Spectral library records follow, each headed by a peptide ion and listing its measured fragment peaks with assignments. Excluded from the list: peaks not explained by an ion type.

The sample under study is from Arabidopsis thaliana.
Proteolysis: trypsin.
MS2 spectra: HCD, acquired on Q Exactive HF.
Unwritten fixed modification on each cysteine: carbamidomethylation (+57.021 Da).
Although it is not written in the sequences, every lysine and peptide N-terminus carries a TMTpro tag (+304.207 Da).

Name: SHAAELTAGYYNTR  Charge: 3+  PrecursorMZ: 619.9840
110.07:27.64% = Imm-H
115.09:3.72% = int(AA-CO)
136.08:20.84% = Imm-Y
143.08:6.14% = int(AA)
145.10:4.46% = int(TA-CO)
158.09:4.55% = y1-NH3
173.09:4.43% = int(TA)
175.12:16.81% = y1
201.09:5.73% = int(AE)
215.14:3.56% = int(LT)
216.10:3.78% = int(NT)
256.15:6.24% = b2-H2O^2
259.14:5.88% = y2-NH3
265.16:100.00% = b2^2
276.17:4.45% = y2
278.11:3.66% = int(YN)
300.67:73.88% = b3^2
305.21:14.36% = tag ion
336.19:50.83% = b4^2
373.18:7.30% = y3-NH3
390.21:3.58% = y3
392.25:28.91% = b1
400.71:48.56% = b5^2
457.26:4.03% = b6^2
498.78:8.15% = b7-H2O^2
501.31:6.55% = a2
511.30:4.49% = b2-H2O
529.31:27.78% = b2
553.27:9.36% = y4
600.34:11.28% = b3
671.38:7.45% = b4
716.34:6.15% = y5
773.36:29.42% = y6
800.42:7.19% = b5
844.39:25.29% = y7
945.44:27.54% = y8
1058.53:8.81% = y9
1187.57:4.71% = y10
1258.60:4.24% = y11
Chance of being right: 99%

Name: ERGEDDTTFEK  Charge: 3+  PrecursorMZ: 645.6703
102.06:13.01% = Imm-E
112.09:13.47% = Imm-R-NH3
120.08:38.68% = Imm-F
305.21:41.78% = tag ion
388.71:10.10% = b4^2
406.26:11.80% = a1
434.26:21.92% = b1
446.23:29.42% = b5^2
451.32:100.00% = y1
503.74:67.33% = b6^2
580.36:35.64% = y2
604.79:12.38% = b8^2
727.43:21.07% = y3
742.85:11.80% = b10^2
828.48:9.70% = y4
929.53:16.69% = y5
1006.47:28.62% = b6
1484.72:9.66% = y10-NH3
Chance of being right: 99%

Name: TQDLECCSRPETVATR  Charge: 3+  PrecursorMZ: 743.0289
158.09:19.60% = y1-NH3
175.12:100.00% = y1
305.21:17.43% = tag ion
406.26:9.98% = b1
446.27:9.77% = y4
547.32:20.50% = y5
649.35:32.45% = b3
668.81:23.37% = y11^2
762.43:9.84% = b4
773.41:42.70% = y7
789.87:77.16% = y13^2
882.40:10.96% = b12-H2O^2
891.48:17.49% = b5
1034.47:47.91% = b6-NH3
Chance of being right: 99%